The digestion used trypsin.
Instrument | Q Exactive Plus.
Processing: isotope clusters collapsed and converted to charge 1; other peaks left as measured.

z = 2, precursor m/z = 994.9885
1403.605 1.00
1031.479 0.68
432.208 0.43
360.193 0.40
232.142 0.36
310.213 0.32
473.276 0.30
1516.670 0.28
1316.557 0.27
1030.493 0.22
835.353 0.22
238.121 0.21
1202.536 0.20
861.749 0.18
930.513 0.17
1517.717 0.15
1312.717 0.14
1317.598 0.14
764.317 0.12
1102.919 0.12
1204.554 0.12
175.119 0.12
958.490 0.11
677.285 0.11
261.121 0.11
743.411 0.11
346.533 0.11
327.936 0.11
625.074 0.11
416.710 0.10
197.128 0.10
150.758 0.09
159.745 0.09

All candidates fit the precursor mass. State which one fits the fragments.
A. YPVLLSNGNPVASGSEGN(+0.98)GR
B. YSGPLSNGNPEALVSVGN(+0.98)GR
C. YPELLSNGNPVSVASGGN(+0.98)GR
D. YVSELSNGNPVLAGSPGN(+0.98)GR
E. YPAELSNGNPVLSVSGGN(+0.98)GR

Answer: A
How many b and y ions match? 15 for A, 2 for B, 3 for C, 2 for D and 3 for E.

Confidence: near certain
Peak identities: 175.119: y1, 197.128: PV internal, 232.142: y2, 261.121: b2, 310.213: PVL internal, 360.193: b3, 473.276: b4, 677.285: y7, 764.317: y8, 835.353: y9, 930.513: a9, 958.490: b9, 1031.479: y11, 1202.536: y13, 1312.717: b13, 1316.557: y14, 1403.605: y15, 1516.670: y16